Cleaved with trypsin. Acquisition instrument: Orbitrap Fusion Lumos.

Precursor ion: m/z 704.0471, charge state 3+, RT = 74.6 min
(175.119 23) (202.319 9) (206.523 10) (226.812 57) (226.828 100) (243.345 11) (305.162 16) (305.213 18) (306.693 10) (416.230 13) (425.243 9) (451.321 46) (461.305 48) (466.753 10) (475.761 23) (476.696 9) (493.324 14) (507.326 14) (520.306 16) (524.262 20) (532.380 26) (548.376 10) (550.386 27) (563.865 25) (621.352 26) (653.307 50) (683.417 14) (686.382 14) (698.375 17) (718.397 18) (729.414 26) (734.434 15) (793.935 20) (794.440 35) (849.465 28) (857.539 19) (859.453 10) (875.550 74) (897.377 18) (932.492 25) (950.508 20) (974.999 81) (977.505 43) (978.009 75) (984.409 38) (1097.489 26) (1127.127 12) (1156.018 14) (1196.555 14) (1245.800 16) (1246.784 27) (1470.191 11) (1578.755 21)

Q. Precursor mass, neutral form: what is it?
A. It comes to 2109.119 Da, via (m/z − 1.00728) × 3.

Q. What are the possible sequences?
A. [+304.2071]-ARPALTVLSEDEMAFR
Confidence in the match: confident
Competing matches: n/a

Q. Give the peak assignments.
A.
y1: 175.119
y2-NH3: 305.162
whole tag: 305.213
b3-NH3^2+: 306.693
b7^2+: 507.326
y4: 524.262
b8^2+: 563.865
y5: 653.307
b4-NH3: 683.417
precursor-NH3^3+: 698.375
b11^2+: 729.414
b12^2+: 793.935
b12^2+ isotope: 794.440
b13^2+: 859.453
y7: 897.377
y8: 984.409
y9: 1097.489
y10: 1196.555